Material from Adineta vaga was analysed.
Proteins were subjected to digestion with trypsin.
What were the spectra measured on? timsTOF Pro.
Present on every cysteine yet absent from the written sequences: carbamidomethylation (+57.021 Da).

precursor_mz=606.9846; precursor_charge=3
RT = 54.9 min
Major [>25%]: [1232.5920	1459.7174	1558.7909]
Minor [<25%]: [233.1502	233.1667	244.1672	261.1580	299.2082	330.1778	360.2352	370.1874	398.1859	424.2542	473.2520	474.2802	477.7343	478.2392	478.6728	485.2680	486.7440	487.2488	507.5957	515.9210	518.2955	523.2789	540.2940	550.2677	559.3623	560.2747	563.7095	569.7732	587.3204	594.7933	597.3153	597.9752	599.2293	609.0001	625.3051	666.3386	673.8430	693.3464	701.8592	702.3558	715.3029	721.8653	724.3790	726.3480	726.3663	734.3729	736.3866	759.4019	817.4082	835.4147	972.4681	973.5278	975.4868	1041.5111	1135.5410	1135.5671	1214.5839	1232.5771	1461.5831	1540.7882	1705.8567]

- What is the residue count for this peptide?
  16 amino acid residues.

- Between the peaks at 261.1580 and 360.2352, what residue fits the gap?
  A residue mass of 99.0684, that of valine (V), matches the observed gap of 99.0772.

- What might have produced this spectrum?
  IFVGGLPYHTTDETLR
Confidence: 99%

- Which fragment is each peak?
  a_2 (233.1667); b_2 (261.1580); b_3 (360.2352); internal PYH (398.1859); b_5 (474.2802); y_8-H2O 2+ (477.7343); y_8 2+ (486.7440); y_13 3+ (487.2488); y_4 (518.2955); y_12-NH3 2+ (693.3464); y_12 2+ (701.8592); internal PYHTTD (715.3029); y_6 (734.3729); y_7-H2O (817.4082); y_7 (835.4147); y_8 (972.4681); y_9 (1135.5410); y_10-H2O (1214.5839); y_10 (1232.5920); y_13 (1459.7174); y_14-H2O (1540.7882); y_14 (1558.7909); y_15 (1705.8567)